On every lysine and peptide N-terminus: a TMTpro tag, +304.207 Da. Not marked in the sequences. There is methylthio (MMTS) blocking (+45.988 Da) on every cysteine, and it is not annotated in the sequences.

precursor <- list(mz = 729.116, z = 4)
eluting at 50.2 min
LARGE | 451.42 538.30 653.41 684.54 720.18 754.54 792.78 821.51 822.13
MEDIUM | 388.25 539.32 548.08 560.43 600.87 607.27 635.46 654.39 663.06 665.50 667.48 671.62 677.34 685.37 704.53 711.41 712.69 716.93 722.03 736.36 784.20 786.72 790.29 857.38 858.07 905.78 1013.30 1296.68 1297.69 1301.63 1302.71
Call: QSFDDNDSEELEDKDSK
Confidence in the match: 99%
Alternatives: none
Modified residues: only the fixed ones; Elemental formula: C104[13C]21H196N24[15N]6O48; Calculated monoisotopic mass: 2912.4345 Da; Cleavages seen: 10 of 16; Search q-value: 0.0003; Precursor neutral mass: 2912.435 Da; Order not fixed by the main ion series: Q1-F3, D5-S8, D13-K14
Fragment ions: 451.42 y_1; 538.30 y_2; 653.41 y_3; 600.87 y_5++; 665.50 y_6++; 722.03 y_7++; 786.72 y_8++; 711.41 y_13+++; 667.48 b_3; 607.27 b_8++; 671.62 b_9++; 736.36 b_10++; 792.78 b_11++; 857.38 b_12++; 663.06 b_9-H2O++; 635.46 y_3-H2O or y_11+++; 539.32 y_2 isotope; 654.39 y_3 isotope

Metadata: The sample material stems from Homo sapiens. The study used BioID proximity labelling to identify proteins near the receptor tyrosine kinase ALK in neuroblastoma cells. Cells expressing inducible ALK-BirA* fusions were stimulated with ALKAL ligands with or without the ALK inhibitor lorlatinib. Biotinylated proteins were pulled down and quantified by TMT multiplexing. Conditions of this sample: strain: neuroblastoma cell line expressing inducible ALK-BirA*; material: cells; extract: streptavidin pull-down of biotinylated proteins. Enzyme: trypsin. MS/MS on Orbitrap Fusion Lumos, fragmentation by CID. Fragments were measured at unit resolution, so match them within 0.5 m/z.